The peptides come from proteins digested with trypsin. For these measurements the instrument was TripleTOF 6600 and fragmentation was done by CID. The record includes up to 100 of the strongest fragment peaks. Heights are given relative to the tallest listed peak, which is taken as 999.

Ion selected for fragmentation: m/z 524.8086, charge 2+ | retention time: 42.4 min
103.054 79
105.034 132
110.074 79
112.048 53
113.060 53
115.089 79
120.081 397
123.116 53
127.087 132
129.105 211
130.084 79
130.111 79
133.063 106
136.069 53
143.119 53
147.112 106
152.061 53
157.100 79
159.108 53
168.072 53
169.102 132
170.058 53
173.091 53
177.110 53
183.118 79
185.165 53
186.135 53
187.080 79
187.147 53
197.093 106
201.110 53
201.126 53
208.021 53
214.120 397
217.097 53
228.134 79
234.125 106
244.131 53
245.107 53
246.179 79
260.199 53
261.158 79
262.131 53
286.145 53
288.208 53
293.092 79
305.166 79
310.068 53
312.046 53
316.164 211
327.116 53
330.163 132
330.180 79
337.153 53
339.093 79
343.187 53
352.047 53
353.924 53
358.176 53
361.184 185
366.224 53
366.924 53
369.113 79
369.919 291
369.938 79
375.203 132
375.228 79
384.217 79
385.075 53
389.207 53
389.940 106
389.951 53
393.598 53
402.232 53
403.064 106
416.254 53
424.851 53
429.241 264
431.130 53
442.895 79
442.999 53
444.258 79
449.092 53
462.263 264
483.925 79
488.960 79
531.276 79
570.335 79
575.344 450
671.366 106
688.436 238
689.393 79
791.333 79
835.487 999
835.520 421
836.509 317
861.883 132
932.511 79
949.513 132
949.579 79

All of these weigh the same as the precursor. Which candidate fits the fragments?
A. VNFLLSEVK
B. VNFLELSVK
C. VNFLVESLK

Option A, VNFLLSEVK. b and y ion matches: 9 for A, 7 for B and 7 for C.

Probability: 99%
Annotated peaks: {"120.08": "immonium F", "129.11": "y_1-H2O+", "130.08": "y_1-NH3+", "147.11": "y_1+", "197.09": "b_2-NH3+", "214.12": "b_2+", "246.18": "y_2+", "361.18": "b_3+", "375.20": "internal NFL", "375.23": "y_3+", "462.26": "y_4+", "570.34": "b_5-NH3+", "575.34": "y_5+", "688.44": "y_6+", "835.49": "y_7+", "932.51": "y_8-NH3+"}